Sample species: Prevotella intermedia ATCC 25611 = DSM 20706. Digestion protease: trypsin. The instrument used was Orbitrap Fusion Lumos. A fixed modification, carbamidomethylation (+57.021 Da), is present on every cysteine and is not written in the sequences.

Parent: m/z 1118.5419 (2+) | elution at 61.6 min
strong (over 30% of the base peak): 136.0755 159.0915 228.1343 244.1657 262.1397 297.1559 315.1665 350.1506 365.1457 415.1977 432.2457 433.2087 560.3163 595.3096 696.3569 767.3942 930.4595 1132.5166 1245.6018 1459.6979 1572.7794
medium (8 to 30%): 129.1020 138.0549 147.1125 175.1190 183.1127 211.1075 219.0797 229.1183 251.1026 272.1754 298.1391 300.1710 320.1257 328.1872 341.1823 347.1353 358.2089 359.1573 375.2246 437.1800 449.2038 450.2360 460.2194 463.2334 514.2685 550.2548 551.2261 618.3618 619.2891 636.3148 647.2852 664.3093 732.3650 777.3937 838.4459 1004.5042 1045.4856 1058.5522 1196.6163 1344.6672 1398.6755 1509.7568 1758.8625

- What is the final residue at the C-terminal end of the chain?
  Lysine, i.e. K.

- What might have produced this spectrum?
  LNSYWLDVLSDYATYGIDK
Certainty: 99%

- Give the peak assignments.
  432.2457: y4; 595.3096: y5; 1132.5166: y10; 297.1559: b3-H2O; 228.1343: b2; 159.0915: imm W; 696.3569: y6; 315.1665: b3; 1245.6018: y11; 1459.6979: y13; 262.1397: y2; 136.0755: imm Y; 767.3942: y7; 415.1977: internal-WLD; 930.4595: y8; 1572.7794: y14; 365.1457: internal-NSY; 350.1506: internal-YW; 1344.6672: y12; 664.3093: b5; 147.1125: y1; 1045.4856: y9; 328.1872: internal-LDV; 647.2852: b5-NH3; 1758.8625: y15; 460.2194: b4-H2O; 437.1800: internal-SYW; 272.1754: internal-WL-CO; 129.1020: y1-H2O; 229.1183: internal-LD; 211.1075: b2-NH3; 636.3148: a5; 347.1353: internal-NSY-H2O; 300.1710: internal-WL; 375.2246: y3; 251.1026: internal-SY; 463.2334: internal-YWL; 777.3937: b6; 551.2261: internal-NSYW; 449.2038: internal-YGID; 298.1391: b3-NH3; 514.2685: internal-WLDV

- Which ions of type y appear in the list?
  y1, y2, y3, y4, y5, y6, y7, y8, y9, y10, y11, y12, y13, y14 and y15.